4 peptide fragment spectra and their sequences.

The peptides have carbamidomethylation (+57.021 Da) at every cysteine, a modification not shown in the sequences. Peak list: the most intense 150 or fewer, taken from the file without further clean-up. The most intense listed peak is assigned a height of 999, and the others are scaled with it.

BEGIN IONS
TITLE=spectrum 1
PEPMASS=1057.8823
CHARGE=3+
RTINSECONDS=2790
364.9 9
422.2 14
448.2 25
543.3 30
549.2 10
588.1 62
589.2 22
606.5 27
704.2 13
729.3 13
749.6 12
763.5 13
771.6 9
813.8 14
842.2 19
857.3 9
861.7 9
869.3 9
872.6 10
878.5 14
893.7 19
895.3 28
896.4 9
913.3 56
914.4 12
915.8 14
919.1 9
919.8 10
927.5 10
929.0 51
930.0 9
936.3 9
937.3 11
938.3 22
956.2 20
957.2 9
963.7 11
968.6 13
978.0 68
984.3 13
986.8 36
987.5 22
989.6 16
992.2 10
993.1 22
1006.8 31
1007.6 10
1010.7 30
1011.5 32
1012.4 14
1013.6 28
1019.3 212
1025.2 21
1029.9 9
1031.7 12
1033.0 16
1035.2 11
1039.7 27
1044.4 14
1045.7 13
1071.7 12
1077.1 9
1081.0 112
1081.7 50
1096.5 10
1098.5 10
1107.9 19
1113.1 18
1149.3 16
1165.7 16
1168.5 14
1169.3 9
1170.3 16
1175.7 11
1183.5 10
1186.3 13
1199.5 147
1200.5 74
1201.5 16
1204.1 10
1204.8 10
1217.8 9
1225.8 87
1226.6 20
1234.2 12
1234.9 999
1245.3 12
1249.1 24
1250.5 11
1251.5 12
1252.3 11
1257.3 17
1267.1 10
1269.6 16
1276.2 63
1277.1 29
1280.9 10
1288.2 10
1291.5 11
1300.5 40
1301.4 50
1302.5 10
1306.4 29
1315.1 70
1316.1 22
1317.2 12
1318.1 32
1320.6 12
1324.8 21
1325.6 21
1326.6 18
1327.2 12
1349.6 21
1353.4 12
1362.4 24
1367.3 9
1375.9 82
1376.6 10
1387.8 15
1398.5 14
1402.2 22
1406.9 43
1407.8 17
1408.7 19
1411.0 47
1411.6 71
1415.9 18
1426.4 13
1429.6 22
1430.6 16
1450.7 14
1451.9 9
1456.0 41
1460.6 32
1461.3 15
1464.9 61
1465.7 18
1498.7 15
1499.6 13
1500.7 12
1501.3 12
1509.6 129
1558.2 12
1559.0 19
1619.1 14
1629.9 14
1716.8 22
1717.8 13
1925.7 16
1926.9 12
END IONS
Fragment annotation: 543.3 = y5+ | 1199.5 = y11+ | 1300.5 = y12+ | 1429.6 = y13+ | 1716.8 = y16+ | 1081.0 = y20++ | 1234.9 = y23++ | 1375.9 = y25++ | 1509.6 = y28++ | 1011.5 = b10+ | 1315.1 = b25++ | 1225.8 = y23-H2O++ | 1276.2 = y24-H3PO4++ | 1362.4 = y26-H3PO4++ | 1402.2 = y26-H2O++ | 606.5 = b7-H3PO4+ | 938.3 = b19-H3PO4++ | 978.0 = b19-H2O++ | 1349.6 = b26-H2O++ | 1012.4 = b10+ isotope | 1200.5 = y11+ isotope | 1430.6 = y13+ isotope | 1717.8 = y16+ isotope
Best hit: GPPVATT[+79.9663]PPLPPHLSAEETPLFLADSVIPK, high, 95%
Chemical formula: C144H228N33O45P; Protein: Metabotropic glutamate receptor 1 (Grm1, P97772); Order not shown by the fragments: G1-P2, P3-A5, T6-T7, P8-L10, P11-L14, S15-E17, P20-D25, S26-K30

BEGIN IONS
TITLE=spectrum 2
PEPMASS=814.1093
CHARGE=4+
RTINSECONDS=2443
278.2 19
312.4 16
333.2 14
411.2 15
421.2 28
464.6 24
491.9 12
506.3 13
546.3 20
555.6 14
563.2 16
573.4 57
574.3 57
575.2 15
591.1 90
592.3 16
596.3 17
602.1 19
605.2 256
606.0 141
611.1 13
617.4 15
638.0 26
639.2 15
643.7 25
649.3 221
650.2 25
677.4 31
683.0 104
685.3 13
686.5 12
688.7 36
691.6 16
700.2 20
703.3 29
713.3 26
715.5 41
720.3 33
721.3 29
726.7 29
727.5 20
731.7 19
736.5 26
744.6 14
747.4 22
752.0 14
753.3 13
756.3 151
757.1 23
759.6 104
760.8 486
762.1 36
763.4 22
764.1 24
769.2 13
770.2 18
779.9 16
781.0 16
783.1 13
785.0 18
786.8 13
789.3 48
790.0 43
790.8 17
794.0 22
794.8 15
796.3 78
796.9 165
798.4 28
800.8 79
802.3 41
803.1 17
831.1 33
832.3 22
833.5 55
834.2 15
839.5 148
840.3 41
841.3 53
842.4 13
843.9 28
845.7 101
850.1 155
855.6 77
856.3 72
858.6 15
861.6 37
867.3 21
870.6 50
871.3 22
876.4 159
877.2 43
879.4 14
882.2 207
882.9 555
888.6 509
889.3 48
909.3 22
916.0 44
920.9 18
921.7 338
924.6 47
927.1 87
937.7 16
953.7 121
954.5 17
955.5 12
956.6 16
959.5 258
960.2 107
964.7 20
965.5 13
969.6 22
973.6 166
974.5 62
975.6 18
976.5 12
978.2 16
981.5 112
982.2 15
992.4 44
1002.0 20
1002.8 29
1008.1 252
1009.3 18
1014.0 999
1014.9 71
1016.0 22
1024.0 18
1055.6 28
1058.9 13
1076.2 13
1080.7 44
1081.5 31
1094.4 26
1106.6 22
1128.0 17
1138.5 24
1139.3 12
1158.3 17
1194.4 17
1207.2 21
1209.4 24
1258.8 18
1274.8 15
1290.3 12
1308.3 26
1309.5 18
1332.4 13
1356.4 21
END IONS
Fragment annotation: 841.3 = y7+ | 605.2 = y11++ | 831.1 = y14++ | 973.6 = y17++ | 649.3 = y17+++ | 683.0 = y18+++ | 1138.5 = y20++ | 759.6 = y20+++ | 845.7 = y22+++ | 888.6 = y23+++ | 921.7 = y24+++ | 959.5 = y25+++ | 591.1 = b5+ | 720.3 = b6+ | 927.1 = y25-H3PO4+++ | 1014.0 = y26+++ or b17-H2O++ | 842.4 = y7+ isotope
Best hit: TLYNVEEEDNTPSTHFS[+79.9663]PPSSPSM[+15.9949]VVHR, high, 95%
Chemical formula: C136H206N37O52PS; Protein: Metabotropic glutamate receptor 1 (Grm1, P97772); Order not shown by the fragments: T1-Y3, D9-N10, P12-T14, H15-S17, P18-S21, P22-R28

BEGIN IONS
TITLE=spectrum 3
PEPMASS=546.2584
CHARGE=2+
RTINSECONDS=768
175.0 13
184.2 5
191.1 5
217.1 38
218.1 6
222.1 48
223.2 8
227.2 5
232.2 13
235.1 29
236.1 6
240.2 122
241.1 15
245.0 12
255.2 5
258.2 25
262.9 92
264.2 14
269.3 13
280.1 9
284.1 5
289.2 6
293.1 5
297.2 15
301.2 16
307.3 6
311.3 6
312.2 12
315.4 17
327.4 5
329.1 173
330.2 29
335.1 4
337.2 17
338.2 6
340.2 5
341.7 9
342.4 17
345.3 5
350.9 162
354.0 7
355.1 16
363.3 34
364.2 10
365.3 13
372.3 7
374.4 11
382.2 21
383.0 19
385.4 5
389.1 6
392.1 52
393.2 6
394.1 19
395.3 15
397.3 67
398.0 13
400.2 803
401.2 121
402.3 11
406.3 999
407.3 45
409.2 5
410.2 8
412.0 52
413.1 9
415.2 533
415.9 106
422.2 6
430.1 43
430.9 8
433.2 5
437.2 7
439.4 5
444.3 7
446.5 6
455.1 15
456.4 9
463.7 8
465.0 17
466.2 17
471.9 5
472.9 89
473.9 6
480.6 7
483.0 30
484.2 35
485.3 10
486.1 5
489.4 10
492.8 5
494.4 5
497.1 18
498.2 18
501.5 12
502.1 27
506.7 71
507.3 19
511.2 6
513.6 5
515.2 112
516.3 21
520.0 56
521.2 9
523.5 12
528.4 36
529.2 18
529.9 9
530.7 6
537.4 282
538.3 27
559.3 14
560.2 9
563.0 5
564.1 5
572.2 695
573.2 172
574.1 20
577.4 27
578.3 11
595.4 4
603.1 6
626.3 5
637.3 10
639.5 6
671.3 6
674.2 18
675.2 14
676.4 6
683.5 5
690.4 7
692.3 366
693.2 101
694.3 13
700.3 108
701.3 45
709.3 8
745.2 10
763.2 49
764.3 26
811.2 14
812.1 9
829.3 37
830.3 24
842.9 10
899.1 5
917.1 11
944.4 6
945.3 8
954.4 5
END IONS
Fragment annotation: 329.1 = y3+ | 400.2 = y4+ | 515.2 = y5+ | 258.2 = y5++ | 572.2 = y6+ | 700.3 = y7+ | 350.9 = y7++ | 829.3 = y8+ | 415.2 = y8++ | 472.9 = y9++ | 262.9 = b2+ | 392.1 = b3+ | 692.3 = b6+ | 763.2 = b7+ | 406.3 = y8-H2O++ | 502.1 = b4-H2O+ | 235.1 = a2+ | 537.4 = prec-H2O++ | 393.2 = b3+ isotope | 401.2 = y4+ isotope | 516.3 = y5+ isotope | 573.2 = y6+ isotope | 693.2 = b6+ isotope | 701.3 = y7+ isotope | 764.3 = b7+ isotope | 830.3 = y8+ isotope
Best hit: FDEKGDAPGR, very high, 99%
Chemical formula: C46H70N14O17; Protein: Metabotropic glutamate receptor 1 (Grm1, P97772); Order not shown by the fragments: P8-R10

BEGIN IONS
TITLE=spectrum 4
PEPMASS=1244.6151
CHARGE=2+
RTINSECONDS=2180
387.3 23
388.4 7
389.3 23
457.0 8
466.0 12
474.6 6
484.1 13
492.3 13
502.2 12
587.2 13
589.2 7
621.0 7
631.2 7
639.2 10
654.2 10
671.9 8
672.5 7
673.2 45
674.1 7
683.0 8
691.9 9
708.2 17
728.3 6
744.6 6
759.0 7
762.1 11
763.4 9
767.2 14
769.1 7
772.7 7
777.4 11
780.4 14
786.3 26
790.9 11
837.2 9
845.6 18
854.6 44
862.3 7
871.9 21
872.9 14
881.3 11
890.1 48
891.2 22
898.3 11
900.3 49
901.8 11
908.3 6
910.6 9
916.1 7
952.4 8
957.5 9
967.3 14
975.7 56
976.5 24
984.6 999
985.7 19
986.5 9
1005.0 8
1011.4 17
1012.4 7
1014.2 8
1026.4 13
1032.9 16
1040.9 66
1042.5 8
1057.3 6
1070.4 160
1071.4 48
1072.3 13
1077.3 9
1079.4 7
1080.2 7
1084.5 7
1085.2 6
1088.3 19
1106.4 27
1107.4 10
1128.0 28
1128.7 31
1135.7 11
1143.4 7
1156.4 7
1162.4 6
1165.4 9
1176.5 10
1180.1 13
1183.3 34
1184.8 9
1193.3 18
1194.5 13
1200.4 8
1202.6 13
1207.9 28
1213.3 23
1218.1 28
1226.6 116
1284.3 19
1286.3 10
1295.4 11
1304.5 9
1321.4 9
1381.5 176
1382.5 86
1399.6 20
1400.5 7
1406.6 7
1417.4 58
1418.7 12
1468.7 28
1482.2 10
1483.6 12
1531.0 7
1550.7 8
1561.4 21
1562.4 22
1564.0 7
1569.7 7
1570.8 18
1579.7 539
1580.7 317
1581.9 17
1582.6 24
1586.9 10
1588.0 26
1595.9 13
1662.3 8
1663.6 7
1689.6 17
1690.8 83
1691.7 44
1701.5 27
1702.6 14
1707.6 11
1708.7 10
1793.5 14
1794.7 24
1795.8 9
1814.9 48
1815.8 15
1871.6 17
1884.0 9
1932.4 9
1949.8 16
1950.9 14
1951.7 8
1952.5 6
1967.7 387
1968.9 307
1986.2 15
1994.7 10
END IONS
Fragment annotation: 387.3 = y3+ | 673.2 = y6+ | 786.3 = y7+ | 900.3 = y8+ | 1070.4 = y10+ | 1183.3 = y11+ | 1381.5 = y13+ | 1579.7 = y15+ | 854.6 = y16++ | 1967.7 = y18+ | 984.6 = y18++ | 1040.9 = y19++ | 1128.0 = y21++ | 1106.4 = b10+ | 1417.4 = b13+ | 1701.5 = b16+ | 1814.9 = b17+ | 1690.8 = y16-NH3+ | 389.3 = b4-H2O+ | 890.1 = b8-H2O+ | 388.4 = y3+ isotope | 674.1 = y6+ isotope | 1071.4 = y10+ isotope | 1107.4 = b10+ isotope | 1382.5 = y13+ isotope | 1580.7 = y15+ isotope | 1691.7 = y16-NH3+ isotope | 1702.6 = b16+ isotope | 1815.8 = b17+ isotope | 1968.9 = y18+ isotope
Best hit: TMSSIPYQPTPTLGLNLGNDPDR as its M+1 isotope, very high, 99%
Chemical formula: C107H171N29O37S; Protein: Glutamate receptor ionotropic, delta-2 (Grid2, Q61625); Order not shown by the fragments: T1-M2, P6-Y7, P9-T10, P11-T12, G14-L15, G18-D20, P21-R23

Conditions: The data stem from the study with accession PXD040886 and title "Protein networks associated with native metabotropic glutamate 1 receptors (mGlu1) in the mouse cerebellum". Sample: Mus musculus. Peptides were produced with trypsin as the protease. The instrument was LTQ Orbitrap, and the fragmentation method was CID. MS2 resolution: low (0.5 m/z tolerance).